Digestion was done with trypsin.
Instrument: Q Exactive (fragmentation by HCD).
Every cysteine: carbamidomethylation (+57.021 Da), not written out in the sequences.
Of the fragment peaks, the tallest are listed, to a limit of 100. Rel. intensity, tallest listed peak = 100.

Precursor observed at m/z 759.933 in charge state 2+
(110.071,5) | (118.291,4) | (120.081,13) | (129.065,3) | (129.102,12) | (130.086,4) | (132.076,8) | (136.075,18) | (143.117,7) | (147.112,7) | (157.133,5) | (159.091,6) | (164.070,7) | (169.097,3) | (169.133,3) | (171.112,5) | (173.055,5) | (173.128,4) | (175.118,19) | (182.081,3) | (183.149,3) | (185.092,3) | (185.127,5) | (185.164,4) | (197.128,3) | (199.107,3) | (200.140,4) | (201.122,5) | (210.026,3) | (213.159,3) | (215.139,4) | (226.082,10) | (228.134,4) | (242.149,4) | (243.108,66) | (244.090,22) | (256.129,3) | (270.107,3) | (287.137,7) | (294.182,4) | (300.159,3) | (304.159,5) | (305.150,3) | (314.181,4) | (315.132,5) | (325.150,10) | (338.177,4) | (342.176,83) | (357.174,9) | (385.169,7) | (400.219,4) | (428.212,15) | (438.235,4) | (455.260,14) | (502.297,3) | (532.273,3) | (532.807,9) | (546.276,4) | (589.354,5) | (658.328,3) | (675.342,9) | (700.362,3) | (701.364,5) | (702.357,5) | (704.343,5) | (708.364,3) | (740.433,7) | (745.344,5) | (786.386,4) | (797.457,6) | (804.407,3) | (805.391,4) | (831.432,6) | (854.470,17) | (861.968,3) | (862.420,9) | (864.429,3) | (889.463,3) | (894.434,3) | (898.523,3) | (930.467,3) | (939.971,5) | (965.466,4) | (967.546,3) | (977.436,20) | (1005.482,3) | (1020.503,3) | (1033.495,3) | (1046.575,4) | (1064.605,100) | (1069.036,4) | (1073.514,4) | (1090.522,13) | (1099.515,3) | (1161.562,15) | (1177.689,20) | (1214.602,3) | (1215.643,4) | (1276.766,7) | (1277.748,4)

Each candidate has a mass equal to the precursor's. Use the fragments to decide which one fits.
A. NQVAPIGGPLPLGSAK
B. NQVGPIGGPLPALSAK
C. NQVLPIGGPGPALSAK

Answer: C, NQVLPIGGPGPALSAK.

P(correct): 99%
Explained peaks: 147.112 -> y_1, 740.433 -> y_8, 797.457 -> y_9, 854.470 -> y_10, 967.546 -> y_11, 1064.605 -> y_12, 532.807 -> y_12(2+), 1177.689 -> y_13, 589.354 -> y_13(2+), 1276.766 -> y_14, 243.108 -> b_2, 342.176 -> b_3, 455.260 -> b_4, 129.102 -> y_1-18, 130.086 -> y_1-17, 200.140 -> y_2-18, 201.122 -> y_2-17, 226.082 -> b_2-17, 325.150 -> b_3-17, 438.235 -> b_4-17, 314.181 -> a_3, 143.117 -> int. IG-28, 157.133 -> int. AL-28, 169.097 -> int. PA, 171.112 -> int. IG, 185.127 -> int. AL, 185.164 -> int. VL-28, 213.159 -> int. VL, 228.134 -> int. QV
Looks chimeric with: DGALAIDGTSAGQWR, 2+, precursor 759.37. Ions: 173.055 -> b_2, 175.118 -> y_1, 244.090 -> b_3, 357.174 -> b_4, 428.212 -> b_5, 546.276 -> y_4, 704.343 -> y_6, 805.391 -> y_7, 977.436 -> y_9, 1090.522 -> y_10, 1161.562 -> y_11